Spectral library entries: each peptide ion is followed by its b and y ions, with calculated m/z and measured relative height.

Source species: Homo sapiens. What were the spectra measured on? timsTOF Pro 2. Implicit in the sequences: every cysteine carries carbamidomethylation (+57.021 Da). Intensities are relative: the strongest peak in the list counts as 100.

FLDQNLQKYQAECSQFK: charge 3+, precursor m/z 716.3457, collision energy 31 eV
376.187	63	b3
504.245	62	b4
509.272	69	y4
639.828	39	b10^2
644.803	66	y10^2
669.302	46	y5
708.832	100	y11^2
739.867	50	b12^2
798.345	46	y6
822.396	71	y13^2
859.431	59	b7
869.382	81	y7
886.425	29	y14^2
943.939	78	y15^2
997.441	46	y8
1000.481	26	y16^2
1000.962	59	b16^2
1160.504	42	y9
1288.599	44	y10

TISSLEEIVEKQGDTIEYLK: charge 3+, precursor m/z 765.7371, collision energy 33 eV
215.139	19	b2
302.171	16	b3
423.260	18	y3
552.303	14	y4
631.330	20	b6
662.343	27	y11^2
711.877	21	y12^2
760.372	10	b7
765.388	16	b14^2
766.435	9	y6
768.419	15	y13^2
832.941	26	y14^2
881.461	10	y7
897.462	10	y15^2
938.483	32	y8
954.004	18	y16^2
997.520	29	y17^2
1041.036	100	y18^2
1066.542	11	y9
1075.049	20	b19^2
1097.578	10	y19^2
1101.567	15	b10
1194.636	10	y10
1323.679	2	y11
1529.769	7	b14
1535.832	3	y13

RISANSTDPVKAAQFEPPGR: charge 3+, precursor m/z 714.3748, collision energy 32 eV
329.193	24	y3
423.209	34	b8^2
426.246	54	y4
428.262	25	b4
471.736	54	b9^2
486.749	27	y9^2
521.270	22	b10^2
542.305	21	b5
550.796	61	y10^2
555.289	17	y5
585.317	27	b11^2
620.836	45	b12^2
629.337	18	b6
648.857	85	y12^2
656.354	33	b13^2
702.357	45	y6
706.370	25	y13^2
720.384	34	b14^2
730.384	18	b7
793.918	35	b15^2
830.416	23	y7
845.411	100	b8
857.431	11	y16^2
858.439	36	b16^2
901.453	33	y8
942.464	19	b9
972.490	64	y9
1041.532	36	b10
1100.585	24	y10
1169.627	27	b11
1199.653	22	y11
1296.706	3	y12

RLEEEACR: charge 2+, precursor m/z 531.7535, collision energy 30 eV
335.150	53	y2
399.235	40	b3
406.187	75	y3
528.278	38	b4
535.229	49	y4
657.320	18	b5
664.272	63	y5
728.357	92	b6
793.315	93	y6
906.399	100	y7

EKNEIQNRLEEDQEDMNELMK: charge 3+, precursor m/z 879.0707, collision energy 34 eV
391.237	83	y3
520.280	60	y4
563.304	84	b9^2
614.314	32	b5
627.826	56	b10^2
749.860	95	b12^2
765.363	77	y6
813.890	100	b13^2
878.411	89	b14^2
880.390	89	y7
935.924	74	b15^2
1009.433	88	y8
1011.449	65	y16^2
1012.517	9	b8
1058.466	52	b17^2
1067.991	26	y17^2
1122.987	61	b18^2
1132.512	98	y18^2
1137.491	29	y9
1179.529	59	b19^2
1189.534	54	y19^2
1245.050	50	b20^2
1381.561	60	y11

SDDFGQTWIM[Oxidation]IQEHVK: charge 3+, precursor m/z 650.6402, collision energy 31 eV
246.181	81	y2
318.093	83	b3
383.240	60	y3
507.276	60	y8^2
512.283	18	y4
600.316	53	y9^2
640.341	57	y5
743.380	56	y12^2
751.289	47	b7
753.425	30	y6
816.914	93	y13^2
874.427	100	y14^2
900.461	55	y7
1013.545	58	y8
1300.672	8	y10